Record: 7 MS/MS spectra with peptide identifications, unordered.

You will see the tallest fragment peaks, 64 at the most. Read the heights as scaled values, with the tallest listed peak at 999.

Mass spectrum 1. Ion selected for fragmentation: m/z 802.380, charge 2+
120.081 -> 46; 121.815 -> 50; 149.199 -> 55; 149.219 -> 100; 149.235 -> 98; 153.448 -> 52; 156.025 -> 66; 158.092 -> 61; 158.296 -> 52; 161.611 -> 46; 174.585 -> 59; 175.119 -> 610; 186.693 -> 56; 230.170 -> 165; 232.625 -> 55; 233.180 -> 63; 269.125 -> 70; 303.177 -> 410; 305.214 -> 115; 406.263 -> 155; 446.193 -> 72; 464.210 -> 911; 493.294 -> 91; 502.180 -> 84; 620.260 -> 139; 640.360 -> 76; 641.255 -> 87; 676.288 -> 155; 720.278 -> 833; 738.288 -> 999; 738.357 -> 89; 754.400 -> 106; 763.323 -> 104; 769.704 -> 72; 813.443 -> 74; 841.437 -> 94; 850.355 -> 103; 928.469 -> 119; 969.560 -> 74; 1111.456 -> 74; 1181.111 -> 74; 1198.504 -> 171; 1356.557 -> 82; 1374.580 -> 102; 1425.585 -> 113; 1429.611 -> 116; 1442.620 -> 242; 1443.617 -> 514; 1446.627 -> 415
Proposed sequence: (tmtpro)-TSFNSSPDSSDR
Probability correct: 0.99
Modified residues: a TMTpro tag on the N-terminus; Calculated mass: 1602.7446 Da; Cleavages seen: 8 of 11; Species: Mus musculus; Order taken from the database: P7-D8, S9-D11
Peak labels:
120.081 -> 46 "imm. F"; 121.815 -> 50 "unknown"; 149.199 -> 55 "unknown"; 149.219 -> 100 "unknown"; 149.235 -> 98 "unknown"; 153.448 -> 52 "unknown"; 156.025 -> 66 "unknown"; 158.092 -> 61 "y1-NH3"; 158.296 -> 52 "unknown"; 161.611 -> 46 "unknown"; 174.585 -> 59 "unknown"; 175.119 -> 610 "y1"; 186.693 -> 56 "unknown"; 230.170 -> 165 "unknown"; 232.625 -> 55 "unknown"; 233.180 -> 63 "unknown"; 269.125 -> 70 "unknown"; 303.177 -> 410 "unknown"; 305.214 -> 115 "cleaved tag"; 406.263 -> 155 "b1"; 446.193 -> 72 "unknown"; 464.210 -> 911 "y4"; 493.294 -> 91 "b2"; 502.180 -> 84 "int PDSSD"; 620.260 -> 139 "unknown"; 640.360 -> 76 "b3"; 641.255 -> 87 "unknown"; 676.288 -> 155 "y6"; 720.278 -> 833 "unknown"; 738.288 -> 999 "unknown"; 738.357 -> 89 "unknown"; 754.400 -> 106 "b4"; 763.323 -> 104 "y7"; 769.704 -> 72 "unknown"; 813.443 -> 74 "a5"; 841.437 -> 94 "b5"; 850.355 -> 103 "y8"; 928.469 -> 119 "b6"; 969.560 -> 74 "unknown"; 1111.456 -> 74 "y10"; 1181.111 -> 74 "unknown"; 1198.504 -> 171 "y11"; 1356.557 -> 82 "unknown"; 1374.580 -> 102 "unknown"; 1425.585 -> 113 "unknown"; 1429.611 -> 116 "unknown"; 1442.620 -> 242 "unknown"; 1443.617 -> 514 "unknown"; 1446.627 -> 415 "unknown"

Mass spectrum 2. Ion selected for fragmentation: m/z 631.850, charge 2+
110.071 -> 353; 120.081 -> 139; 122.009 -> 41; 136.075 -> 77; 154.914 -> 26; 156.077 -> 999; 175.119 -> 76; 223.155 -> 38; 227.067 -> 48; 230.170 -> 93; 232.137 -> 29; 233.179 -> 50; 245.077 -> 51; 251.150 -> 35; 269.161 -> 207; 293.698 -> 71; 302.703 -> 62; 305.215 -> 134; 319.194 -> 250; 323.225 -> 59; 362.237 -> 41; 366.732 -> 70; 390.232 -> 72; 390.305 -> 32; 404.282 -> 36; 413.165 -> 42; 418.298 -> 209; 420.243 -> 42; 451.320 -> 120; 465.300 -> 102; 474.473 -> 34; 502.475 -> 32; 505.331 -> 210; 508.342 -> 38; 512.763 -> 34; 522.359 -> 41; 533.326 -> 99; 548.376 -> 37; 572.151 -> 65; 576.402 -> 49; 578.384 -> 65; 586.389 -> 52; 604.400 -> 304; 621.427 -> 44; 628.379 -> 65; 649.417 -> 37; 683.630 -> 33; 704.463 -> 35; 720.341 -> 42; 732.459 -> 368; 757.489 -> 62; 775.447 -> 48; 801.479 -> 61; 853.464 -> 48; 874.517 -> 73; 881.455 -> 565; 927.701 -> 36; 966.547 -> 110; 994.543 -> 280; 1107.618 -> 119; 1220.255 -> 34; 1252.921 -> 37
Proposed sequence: [+304.2071]-LSVQC[+45.9877]LLH
Probability correct: 0.90
Species: Mus musculus
Peak labels:
110.071 -> 353 "imm. H"; 120.081 -> 139 "unknown"; 122.009 -> 41 "unknown"; 136.075 -> 77 "unknown"; 154.914 -> 26 "unknown"; 156.077 -> 999 "y1"; 175.119 -> 76 "unknown"; 223.155 -> 38 "unknown"; 227.067 -> 48 "unknown"; 230.170 -> 93 "unknown"; 232.137 -> 29 "unknown"; 233.179 -> 50 "unknown"; 245.077 -> 51 "unknown"; 251.150 -> 35 "y2-H2O"; 269.161 -> 207 "y2"; 293.698 -> 71 "unknown"; 302.703 -> 62 "unknown"; 305.215 -> 134 "cleaved tag"; 319.194 -> 250 "unknown"; 323.225 -> 59 "unknown"; 362.237 -> 41 "unknown"; 366.732 -> 70 "unknown"; 390.232 -> 72 "unknown"; 390.305 -> 32 "a1"; 404.282 -> 36 "unknown"; 413.165 -> 42 "unknown"; 418.298 -> 209 "b1"; 420.243 -> 42 "unknown"; 451.320 -> 120 "unknown"; 465.300 -> 102 "unknown"; 474.473 -> 34 "unknown"; 502.475 -> 32 "unknown"; 505.331 -> 210 "b2"; 508.342 -> 38 "unknown"; 512.763 -> 34 "unknown"; 522.359 -> 41 "unknown"; 533.326 -> 99 "unknown"; 548.376 -> 37 "unknown"; 572.151 -> 65 "unknown"; 576.402 -> 49 "a3"; 578.384 -> 65 "unknown"; 586.389 -> 52 "b3-H2O"; 604.400 -> 304 "b3"; 621.427 -> 44 "unknown"; 628.379 -> 65 "unknown"; 649.417 -> 37 "unknown"; 683.630 -> 33 "unknown"; 704.463 -> 35 "a4"; 720.341 -> 42 "unknown"; 732.459 -> 368 "b4"; 757.489 -> 62 "unknown"; 775.447 -> 48 "unknown"; 801.479 -> 61 "unknown"; 853.464 -> 48 "a5"; 874.517 -> 73 "unknown"; 881.455 -> 565 "b5"; 927.701 -> 36 "unknown"; 966.547 -> 110 "a6"; 994.543 -> 280 "b6"; 1107.618 -> 119 "b7"; 1220.255 -> 34 "unknown"; 1252.921 -> 37 "unknown"

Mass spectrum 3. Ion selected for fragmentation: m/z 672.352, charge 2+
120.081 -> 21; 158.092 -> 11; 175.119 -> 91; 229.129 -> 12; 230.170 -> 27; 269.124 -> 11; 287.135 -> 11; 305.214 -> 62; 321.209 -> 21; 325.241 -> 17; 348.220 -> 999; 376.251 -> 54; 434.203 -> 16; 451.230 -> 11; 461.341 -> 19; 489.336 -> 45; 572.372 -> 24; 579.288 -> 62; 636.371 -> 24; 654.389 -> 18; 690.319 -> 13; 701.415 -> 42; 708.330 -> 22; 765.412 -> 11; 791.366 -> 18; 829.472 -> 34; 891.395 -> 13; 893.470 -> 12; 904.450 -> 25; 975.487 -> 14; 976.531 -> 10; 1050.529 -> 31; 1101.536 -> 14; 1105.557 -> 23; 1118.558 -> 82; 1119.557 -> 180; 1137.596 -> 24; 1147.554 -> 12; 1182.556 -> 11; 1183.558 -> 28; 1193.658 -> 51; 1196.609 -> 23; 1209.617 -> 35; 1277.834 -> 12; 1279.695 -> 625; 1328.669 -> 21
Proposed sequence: (tmtpro)-ALM(ox)EQFER
Probability correct: 0.90
Modified residues: a TMTpro tag on the N-terminus and oxidation on M3; Calculated mass: 1342.6876 Da; Cleavages seen: 6 of 7; Species: Mus musculus; Order taken from the database: F6-E7
Peak labels:
120.081 -> 21 "imm. F"; 158.092 -> 11 "y1-NH3"; 175.119 -> 91 "y1"; 229.129 -> 12 "unknown"; 230.170 -> 27 "unknown"; 269.124 -> 11 "unknown"; 287.135 -> 11 "y2-NH3"; 305.214 -> 62 "cleaved tag"; 321.209 -> 21 "unknown"; 325.241 -> 17 "unknown"; 348.220 -> 999 "unknown"; 376.251 -> 54 "b1"; 434.203 -> 16 "y3-NH3"; 451.230 -> 11 "y3"; 461.341 -> 19 "a2"; 489.336 -> 45 "b2"; 572.372 -> 24 "b3-CH4SO"; 579.288 -> 62 "y4"; 636.371 -> 24 "b3"; 654.389 -> 18 "unknown"; 690.319 -> 13 "y5-H2O"; 701.415 -> 42 "b4-CH4SO"; 708.330 -> 22 "y5"; 765.412 -> 11 "b4"; 791.366 -> 18 "y6-CH4SO"; 829.472 -> 34 "b5-CH4SO"; 891.395 -> 13 "unknown"; 893.470 -> 12 "b5"; 904.450 -> 25 "y7-CH4SO"; 975.487 -> 14 "unknown"; 976.531 -> 10 "unknown"; 1050.529 -> 31 "unknown"; 1101.536 -> 14 "unknown"; 1105.557 -> 23 "unknown"; 1118.558 -> 82 "unknown"; 1119.557 -> 180 "unknown"; 1137.596 -> 24 "unknown"; 1147.554 -> 12 "unknown"; 1182.556 -> 11 "unknown"; 1183.558 -> 28 "unknown"; 1193.658 -> 51 "unknown"; 1196.609 -> 23 "unknown"; 1209.617 -> 35 "unknown"; 1277.834 -> 12 "unknown"; 1279.695 -> 625 "unknown"; 1328.669 -> 21 "unknown"

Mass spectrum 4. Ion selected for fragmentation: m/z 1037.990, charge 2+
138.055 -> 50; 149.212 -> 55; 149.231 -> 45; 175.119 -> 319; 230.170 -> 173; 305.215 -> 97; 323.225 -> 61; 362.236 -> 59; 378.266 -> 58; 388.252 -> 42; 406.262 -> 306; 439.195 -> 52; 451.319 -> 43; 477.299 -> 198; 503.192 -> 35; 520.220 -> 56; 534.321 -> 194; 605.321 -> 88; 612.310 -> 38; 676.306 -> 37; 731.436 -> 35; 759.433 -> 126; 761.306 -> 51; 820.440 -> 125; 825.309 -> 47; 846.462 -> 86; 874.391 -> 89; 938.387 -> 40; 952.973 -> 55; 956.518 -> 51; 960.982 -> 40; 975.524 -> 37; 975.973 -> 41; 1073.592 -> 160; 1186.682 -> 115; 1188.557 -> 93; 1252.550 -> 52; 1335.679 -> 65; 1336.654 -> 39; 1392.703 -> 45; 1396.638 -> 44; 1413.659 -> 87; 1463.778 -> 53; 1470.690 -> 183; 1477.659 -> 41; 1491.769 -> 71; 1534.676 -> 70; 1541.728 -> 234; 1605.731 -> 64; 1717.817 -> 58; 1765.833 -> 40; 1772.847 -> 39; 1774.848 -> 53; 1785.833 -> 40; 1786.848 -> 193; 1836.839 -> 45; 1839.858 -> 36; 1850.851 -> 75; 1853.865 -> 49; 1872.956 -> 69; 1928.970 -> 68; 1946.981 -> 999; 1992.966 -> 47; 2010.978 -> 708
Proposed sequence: [+304.2071]-TAGPQSQVLC[+45.9877]GVM[+15.9949]M[+15.9949]DR
Probability correct: 0.90
Species: Mus musculus
Peak labels:
138.055 -> 50 "unknown"; 149.212 -> 55 "unknown"; 149.231 -> 45 "unknown"; 175.119 -> 319 "y1"; 230.170 -> 173 "unknown"; 305.215 -> 97 "cleaved tag"; 323.225 -> 61 "unknown"; 362.236 -> 59 "unknown"; 378.266 -> 58 "a1"; 388.252 -> 42 "unknown"; 406.262 -> 306 "b1"; 439.195 -> 52 "unknown"; 451.319 -> 43 "unknown"; 477.299 -> 198 "b2"; 503.192 -> 35 "unknown"; 520.220 -> 56 "y4-CH4SO"; 534.321 -> 194 "b3"; 605.321 -> 88 "unknown"; 612.310 -> 38 "unknown"; 676.306 -> 37 "y6-CH4SO"; 731.436 -> 35 "a5"; 759.433 -> 126 "b5"; 761.306 -> 51 "unknown"; 820.440 -> 125 "unknown"; 825.309 -> 47 "y7-CH4SO"; 846.462 -> 86 "b6"; 874.391 -> 89 "unknown"; 938.387 -> 40 "y8-CH4SO"; 952.973 -> 55 "unknown"; 956.518 -> 51 "b7-H2O"; 960.982 -> 40 "unknown"; 975.524 -> 37 "unknown"; 975.973 -> 41 "unknown"; 1073.592 -> 160 "b8"; 1186.682 -> 115 "b9"; 1188.557 -> 93 "unknown"; 1252.550 -> 52 "y11-CH4SO"; 1335.679 -> 65 "b10"; 1336.654 -> 39 "unknown"; 1392.703 -> 45 "b11"; 1396.638 -> 44 "unknown"; 1413.659 -> 87 "unknown"; 1463.778 -> 53 "unknown"; 1470.690 -> 183 "unknown"; 1477.659 -> 41 "y13-CH4SO"; 1491.769 -> 71 "b12"; 1534.676 -> 70 "y14-CH4SO"; 1541.728 -> 234 "unknown"; 1605.731 -> 64 "unknown"; 1717.817 -> 58 "unknown"; 1765.833 -> 40 "unknown"; 1772.847 -> 39 "unknown"; 1774.848 -> 53 "unknown"; 1785.833 -> 40 "b14"; 1786.848 -> 193 "unknown"; 1836.839 -> 45 "unknown"; 1839.858 -> 36 "unknown"; 1850.851 -> 75 "unknown"; 1853.865 -> 49 "unknown"; 1872.956 -> 69 "unknown"; 1928.970 -> 68 "unknown"; 1946.981 -> 999 "unknown"; 1992.966 -> 47 "unknown"; 2010.978 -> 708 "unknown"

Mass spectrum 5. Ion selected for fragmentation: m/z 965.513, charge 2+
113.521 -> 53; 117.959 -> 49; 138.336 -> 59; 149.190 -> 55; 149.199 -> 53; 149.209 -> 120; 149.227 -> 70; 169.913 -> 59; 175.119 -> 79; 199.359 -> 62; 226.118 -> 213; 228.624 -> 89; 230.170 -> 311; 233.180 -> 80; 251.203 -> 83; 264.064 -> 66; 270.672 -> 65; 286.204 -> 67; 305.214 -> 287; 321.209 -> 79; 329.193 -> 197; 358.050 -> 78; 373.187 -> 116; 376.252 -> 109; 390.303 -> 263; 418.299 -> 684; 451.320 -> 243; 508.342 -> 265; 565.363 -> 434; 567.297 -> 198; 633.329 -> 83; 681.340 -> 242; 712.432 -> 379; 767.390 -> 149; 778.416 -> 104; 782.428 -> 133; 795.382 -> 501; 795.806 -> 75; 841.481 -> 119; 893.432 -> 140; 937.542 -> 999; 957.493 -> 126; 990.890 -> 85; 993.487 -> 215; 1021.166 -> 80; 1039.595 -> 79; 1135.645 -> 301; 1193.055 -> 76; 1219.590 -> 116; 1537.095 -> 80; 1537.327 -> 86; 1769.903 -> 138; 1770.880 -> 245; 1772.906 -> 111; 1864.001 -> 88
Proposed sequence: [+304.2071]-LC[+45.9877]NNPTPQFGGK[+304.2071]
Probability correct: 0.90
Species: Mus musculus
Peak labels:
113.521 -> 53 "unknown"; 117.959 -> 49 "unknown"; 138.336 -> 59 "unknown"; 149.190 -> 55 "unknown"; 149.199 -> 53 "unknown"; 149.209 -> 120 "unknown"; 149.227 -> 70 "unknown"; 169.913 -> 59 "unknown"; 175.119 -> 79 "unknown"; 199.359 -> 62 "unknown"; 226.118 -> 213 "int PQ"; 228.624 -> 89 "unknown"; 230.170 -> 311 "unknown"; 233.180 -> 80 "unknown"; 251.203 -> 83 "unknown"; 264.064 -> 66 "unknown"; 270.672 -> 65 "unknown"; 286.204 -> 67 "unknown"; 305.214 -> 287 "cleaved tag"; 321.209 -> 79 "unknown"; 329.193 -> 197 "unknown"; 358.050 -> 78 "unknown"; 373.187 -> 116 "int PQF"; 376.252 -> 109 "unknown"; 390.303 -> 263 "a1"; 418.299 -> 684 "b1"; 451.320 -> 243 "y1"; 508.342 -> 265 "y2"; 565.363 -> 434 "y3"; 567.297 -> 198 "b2"; 633.329 -> 83 "unknown"; 681.340 -> 242 "b3"; 712.432 -> 379 "y4"; 767.390 -> 149 "a4"; 778.416 -> 104 "unknown"; 782.428 -> 133 "unknown"; 795.382 -> 501 "b4"; 795.806 -> 75 "unknown"; 841.481 -> 119 "unknown"; 893.432 -> 140 "unknown"; 937.542 -> 999 "y6"; 957.493 -> 126 "unknown"; 990.890 -> 85 "unknown"; 993.487 -> 215 "b6"; 1021.166 -> 80 "unknown"; 1039.595 -> 79 "unknown"; 1135.645 -> 301 "y8"; 1193.055 -> 76 "unknown"; 1219.590 -> 116 "unknown"; 1537.095 -> 80 "unknown"; 1537.327 -> 86 "unknown"; 1769.903 -> 138 "unknown"; 1770.880 -> 245 "unknown"; 1772.906 -> 111 "unknown"; 1864.001 -> 88 "unknown"

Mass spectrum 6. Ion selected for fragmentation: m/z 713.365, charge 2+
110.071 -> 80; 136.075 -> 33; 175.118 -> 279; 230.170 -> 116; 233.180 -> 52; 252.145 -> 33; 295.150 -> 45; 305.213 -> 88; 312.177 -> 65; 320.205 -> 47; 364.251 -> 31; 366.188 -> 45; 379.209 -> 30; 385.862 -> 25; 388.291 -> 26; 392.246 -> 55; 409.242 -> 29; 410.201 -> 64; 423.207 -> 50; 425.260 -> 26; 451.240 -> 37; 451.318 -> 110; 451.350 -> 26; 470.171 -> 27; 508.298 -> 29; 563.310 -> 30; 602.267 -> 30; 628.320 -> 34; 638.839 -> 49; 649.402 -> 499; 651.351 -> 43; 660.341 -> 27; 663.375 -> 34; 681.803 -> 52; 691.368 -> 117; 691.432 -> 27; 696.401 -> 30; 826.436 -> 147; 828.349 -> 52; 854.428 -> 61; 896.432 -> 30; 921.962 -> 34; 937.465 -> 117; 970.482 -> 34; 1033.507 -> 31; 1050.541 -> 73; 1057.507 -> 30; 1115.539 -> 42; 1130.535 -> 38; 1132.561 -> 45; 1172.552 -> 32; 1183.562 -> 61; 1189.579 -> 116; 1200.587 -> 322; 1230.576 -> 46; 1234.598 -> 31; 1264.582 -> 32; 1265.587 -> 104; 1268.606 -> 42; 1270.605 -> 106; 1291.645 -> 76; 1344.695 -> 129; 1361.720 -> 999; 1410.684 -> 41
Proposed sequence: (tmtpro)-SGNQYM(ox)LHR
Probability correct: 0.99
Modified residues: a TMTpro tag on the N-terminus and oxidation on M6; Calculated mass: 1424.7155 Da; Cleavages seen: 7 of 8; Species: Mus musculus; Order taken from the database: G2-N3
Peak labels:
110.071 -> 80 "imm. H"; 136.075 -> 33 "imm. Y"; 175.118 -> 279 "y1"; 230.170 -> 116 "unknown"; 233.180 -> 52 "unknown"; 252.145 -> 33 "unknown"; 295.150 -> 45 "y2-NH3"; 305.213 -> 88 "cleaved tag"; 312.177 -> 65 "y2"; 320.205 -> 47 "unknown"; 364.251 -> 31 "a1"; 366.188 -> 45 "unknown"; 379.209 -> 30 "unknown"; 385.862 -> 25 "unknown"; 388.291 -> 26 "unknown"; 392.246 -> 55 "b1"; 409.242 -> 29 "unknown"; 410.201 -> 64 "unknown"; 423.207 -> 50 "unknown"; 425.260 -> 26 "y3"; 451.240 -> 37 "unknown"; 451.318 -> 110 "unknown"; 451.350 -> 26 "unknown"; 470.171 -> 27 "unknown"; 508.298 -> 29 "y4-CH4SO"; 563.310 -> 30 "b3"; 602.267 -> 30 "unknown"; 628.320 -> 34 "unknown"; 638.839 -> 49 "unknown"; 649.402 -> 499 "unknown"; 651.351 -> 43 "unknown"; 660.341 -> 27 "unknown"; 663.375 -> 34 "a4"; 681.803 -> 52 "unknown"; 691.368 -> 117 "b4"; 691.432 -> 27 "unknown"; 696.401 -> 30 "unknown"; 826.436 -> 147 "a5"; 828.349 -> 52 "unknown"; 854.428 -> 61 "b5"; 896.432 -> 30 "unknown"; 921.962 -> 34 "unknown"; 937.465 -> 117 "b6-CH4SO"; 970.482 -> 34 "y8-CH4SO"; 1033.507 -> 31 "unknown"; 1050.541 -> 73 "unknown"; 1057.507 -> 30 "unknown"; 1115.539 -> 42 "unknown"; 1130.535 -> 38 "unknown"; 1132.561 -> 45 "unknown"; 1172.552 -> 32 "unknown"; 1183.562 -> 61 "unknown"; 1189.579 -> 116 "unknown"; 1200.587 -> 322 "unknown"; 1230.576 -> 46 "unknown"; 1234.598 -> 31 "unknown"; 1264.582 -> 32 "unknown"; 1265.587 -> 104 "unknown"; 1268.606 -> 42 "unknown"; 1270.605 -> 106 "unknown"; 1291.645 -> 76 "unknown"; 1344.695 -> 129 "unknown"; 1361.720 -> 999 "unknown"; 1410.684 -> 41 "unknown"

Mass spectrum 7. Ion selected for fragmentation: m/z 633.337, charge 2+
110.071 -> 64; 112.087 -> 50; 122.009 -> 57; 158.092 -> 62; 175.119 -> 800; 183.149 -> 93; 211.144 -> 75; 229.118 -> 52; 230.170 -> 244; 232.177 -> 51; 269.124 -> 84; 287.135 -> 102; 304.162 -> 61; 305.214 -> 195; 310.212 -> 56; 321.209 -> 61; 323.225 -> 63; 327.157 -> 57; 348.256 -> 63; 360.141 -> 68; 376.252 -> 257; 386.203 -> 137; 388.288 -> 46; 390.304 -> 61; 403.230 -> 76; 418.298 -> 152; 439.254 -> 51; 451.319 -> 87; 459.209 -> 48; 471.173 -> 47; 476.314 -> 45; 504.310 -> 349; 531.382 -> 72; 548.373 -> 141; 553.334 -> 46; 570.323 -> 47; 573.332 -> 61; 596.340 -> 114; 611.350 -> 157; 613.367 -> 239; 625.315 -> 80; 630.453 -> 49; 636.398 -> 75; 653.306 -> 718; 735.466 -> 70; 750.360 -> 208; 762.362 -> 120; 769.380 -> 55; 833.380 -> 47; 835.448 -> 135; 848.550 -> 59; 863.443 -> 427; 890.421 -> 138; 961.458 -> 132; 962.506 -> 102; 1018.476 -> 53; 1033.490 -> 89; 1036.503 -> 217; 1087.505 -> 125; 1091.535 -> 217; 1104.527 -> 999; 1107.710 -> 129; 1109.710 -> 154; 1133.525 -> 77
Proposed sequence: [+304.2071]-AQC[+45.9877]PIVER
Probability correct: 0.90
Species: Mus musculus
Peak labels:
110.071 -> 64 "unknown"; 112.087 -> 50 "imm. R-NH3"; 122.009 -> 57 "unknown"; 158.092 -> 62 "y1-NH3"; 175.119 -> 800 "y1"; 183.149 -> 93 "int PI-CO"; 211.144 -> 75 "int PI"; 229.118 -> 52 "int VE"; 230.170 -> 244 "unknown"; 232.177 -> 51 "unknown"; 269.124 -> 84 "unknown"; 287.135 -> 102 "y2-NH3"; 304.162 -> 61 "y2"; 305.214 -> 195 "cleaved tag"; 310.212 -> 56 "int PIV"; 321.209 -> 61 "unknown"; 323.225 -> 63 "unknown"; 327.157 -> 57 "unknown"; 348.256 -> 63 "a1"; 360.141 -> 68 "int C[+45.9877]PI"; 376.252 -> 257 "b1"; 386.203 -> 137 "y3-NH3"; 388.288 -> 46 "unknown"; 390.304 -> 61 "unknown"; 403.230 -> 76 "y3"; 418.298 -> 152 "unknown"; 439.254 -> 51 "int PIVE"; 451.319 -> 87 "unknown"; 459.209 -> 48 "int C[+45.9877]PIV"; 471.173 -> 47 "unknown"; 476.314 -> 45 "a2"; 504.310 -> 349 "b2"; 531.382 -> 72 "unknown"; 548.373 -> 141 "unknown"; 553.334 -> 46 "unknown"; 570.323 -> 47 "unknown"; 573.332 -> 61 "unknown"; 596.340 -> 114 "y5-NH3"; 611.350 -> 157 "unknown"; 613.367 -> 239 "y5"; 625.315 -> 80 "a3"; 630.453 -> 49 "unknown"; 636.398 -> 75 "unknown"; 653.306 -> 718 "b3"; 735.466 -> 70 "unknown"; 750.360 -> 208 "b4"; 762.362 -> 120 "y6"; 769.380 -> 55 "unknown"; 833.380 -> 47 "unknown"; 835.448 -> 135 "a5"; 848.550 -> 59 "unknown"; 863.443 -> 427 "b5"; 890.421 -> 138 "y7"; 961.458 -> 132 "unknown"; 962.506 -> 102 "b6"; 1018.476 -> 53 "unknown"; 1033.490 -> 89 "unknown"; 1036.503 -> 217 "unknown"; 1087.505 -> 125 "unknown"; 1091.535 -> 217 "unknown"; 1104.527 -> 999 "unknown"; 1107.710 -> 129 "unknown"; 1109.710 -> 154 "unknown"; 1133.525 -> 77 "unknown"

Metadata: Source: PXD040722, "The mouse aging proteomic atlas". Sample source (organism): Mus musculus. The digest was prepared with trypsin. Mass spectrometer used: Orbitrap Fusion Lumos.